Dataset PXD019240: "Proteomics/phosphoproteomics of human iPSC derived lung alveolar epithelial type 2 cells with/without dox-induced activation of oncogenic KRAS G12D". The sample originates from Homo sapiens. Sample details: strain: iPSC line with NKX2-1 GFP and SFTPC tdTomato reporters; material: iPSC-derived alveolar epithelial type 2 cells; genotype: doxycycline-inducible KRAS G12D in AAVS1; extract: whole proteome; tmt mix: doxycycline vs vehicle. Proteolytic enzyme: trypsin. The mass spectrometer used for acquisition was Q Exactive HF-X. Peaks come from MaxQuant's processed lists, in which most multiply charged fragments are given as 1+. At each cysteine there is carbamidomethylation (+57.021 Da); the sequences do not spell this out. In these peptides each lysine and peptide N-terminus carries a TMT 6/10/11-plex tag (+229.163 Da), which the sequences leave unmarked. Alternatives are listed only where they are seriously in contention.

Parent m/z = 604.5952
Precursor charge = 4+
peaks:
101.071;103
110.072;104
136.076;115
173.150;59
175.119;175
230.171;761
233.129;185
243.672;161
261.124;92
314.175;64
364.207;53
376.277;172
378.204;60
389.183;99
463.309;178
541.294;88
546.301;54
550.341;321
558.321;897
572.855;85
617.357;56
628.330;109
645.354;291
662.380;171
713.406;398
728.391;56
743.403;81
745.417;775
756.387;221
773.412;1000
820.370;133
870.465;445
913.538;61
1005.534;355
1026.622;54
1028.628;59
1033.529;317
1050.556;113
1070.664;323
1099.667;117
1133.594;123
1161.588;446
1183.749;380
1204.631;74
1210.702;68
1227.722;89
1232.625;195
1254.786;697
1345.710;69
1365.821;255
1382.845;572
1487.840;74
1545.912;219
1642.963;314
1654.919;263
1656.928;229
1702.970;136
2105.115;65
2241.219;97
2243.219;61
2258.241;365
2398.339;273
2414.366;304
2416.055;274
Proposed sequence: RGDSQPYQALKYSSK
Est. probability: 99%
PTMs: only the fixed ones; Molecular formula: C99[13C]12H178N25[15N]3O31; Theoretical neutral mass: 2414.3526 Da; Precursor error: -0.4 ppm; Intensity explained: 75%; Cleavages seen: 12 of 14; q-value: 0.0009; Taxon: Homo sapiens; Measured neutral mass: 2414.352 Da
Peak identities: Q immonium at 101.071 | Y immonium at 136.076 | tag ion at 230.171 | int(PY-CO) at 233.129 | int(PY) at 261.124 | b4-H2O(2+) at 314.175 | y1 at 376.277 | b5-H2O(2+) at 378.204 | int(QPY) at 389.183 | y2 at 463.309 | b3-NH3 at 541.294 | y3 at 550.341 | b3 at 558.321 | a4 at 617.357 | b4-NH3 at 628.330 | b4 at 645.354 | y4 at 713.406 | a5 at 745.417 | b5-NH3 at 756.387 | b5 at 773.412 | b6 at 870.465 | a7 at 1005.534 | b7 at 1033.529 | y5 at 1070.664 | a8 at 1133.594 | b8 at 1161.588 | y6 at 1183.749 | a9 at 1204.631 | b9 at 1232.625 | y7 at 1254.786 | b10 at 1345.710 | y8-NH3 at 1365.821 | y8 at 1382.845 | y9 at 1545.912 | y10 at 1642.963 | b11 at 1702.970